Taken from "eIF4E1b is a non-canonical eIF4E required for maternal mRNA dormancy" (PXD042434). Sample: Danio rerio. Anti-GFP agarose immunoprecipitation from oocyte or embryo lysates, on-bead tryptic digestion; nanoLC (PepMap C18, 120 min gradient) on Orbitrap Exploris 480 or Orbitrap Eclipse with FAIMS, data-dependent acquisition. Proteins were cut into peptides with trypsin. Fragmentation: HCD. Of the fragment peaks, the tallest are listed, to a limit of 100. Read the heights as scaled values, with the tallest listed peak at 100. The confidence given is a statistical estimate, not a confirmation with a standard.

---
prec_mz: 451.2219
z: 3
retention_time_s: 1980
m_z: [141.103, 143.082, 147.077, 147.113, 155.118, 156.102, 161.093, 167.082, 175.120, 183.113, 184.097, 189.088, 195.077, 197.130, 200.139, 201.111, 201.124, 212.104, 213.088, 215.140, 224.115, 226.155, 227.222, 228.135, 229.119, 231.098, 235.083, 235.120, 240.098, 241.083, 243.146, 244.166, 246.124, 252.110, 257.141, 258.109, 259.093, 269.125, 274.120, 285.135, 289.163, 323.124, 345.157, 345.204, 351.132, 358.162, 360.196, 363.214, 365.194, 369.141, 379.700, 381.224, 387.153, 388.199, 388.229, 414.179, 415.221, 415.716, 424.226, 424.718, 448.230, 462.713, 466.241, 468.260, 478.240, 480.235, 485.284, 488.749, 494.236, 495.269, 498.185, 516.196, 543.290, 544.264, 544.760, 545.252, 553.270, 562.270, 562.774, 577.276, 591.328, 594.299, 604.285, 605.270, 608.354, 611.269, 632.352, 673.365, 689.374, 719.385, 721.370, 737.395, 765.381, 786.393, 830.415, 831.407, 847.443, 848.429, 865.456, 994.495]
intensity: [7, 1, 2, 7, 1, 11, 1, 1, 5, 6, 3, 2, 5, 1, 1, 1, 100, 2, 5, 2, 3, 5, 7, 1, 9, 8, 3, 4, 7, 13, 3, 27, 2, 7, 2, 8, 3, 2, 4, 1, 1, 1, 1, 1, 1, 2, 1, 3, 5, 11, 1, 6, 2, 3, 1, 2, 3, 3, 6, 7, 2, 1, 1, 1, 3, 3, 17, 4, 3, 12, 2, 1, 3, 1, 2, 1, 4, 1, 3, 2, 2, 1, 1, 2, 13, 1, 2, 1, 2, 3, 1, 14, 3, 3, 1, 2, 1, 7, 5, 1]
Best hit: DIEEQELNHPK
Confidence: 99%
PTMs: none
Molecular formula: C57H90N16O22
Bond coverage: 9 of 10
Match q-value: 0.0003
Protein's organism: Danio rerio
Precursor neutral mass: 1350.644 Da
Order not fixed by the main ion series: D1-I2
Peaks accounted for:
ion	m/z
y_1	147.113
y_2	244.166
y_3	381.224
y_4	495.269
y_5	608.354
y_6	737.395
y_7	865.456
y_8	994.495
y_9++	562.270
b_2	229.119
b_3	358.162
y_2-H2O	226.155
y_3-H2O	363.214
y_4-NH3	478.240
y_5-NH3	591.328
y_6-H2O	719.385
y_6-H2O++	360.196
y_7-H2O	847.443
y_7-NH3	848.429
y_7-H2O++	424.226
y_7-NH3++	424.718
y_8-H2O++	488.749
y_9-H2O++	553.270
a_2	201.124
internal-LN-CO	200.139
internal-NH-CO	224.115
internal-LN	228.135
internal-EE-CO	231.098
internal-HP	235.120
internal-EQ-H2O	240.098
internal-EE-H2O	241.083
internal-NH	252.110
internal-EQ	258.109
internal-EE	259.093
internal-LNH	365.194
internal-EEQ-H2O	369.141
internal-EEQ	387.153
internal-ELNH	494.236
internal-EEQE	516.196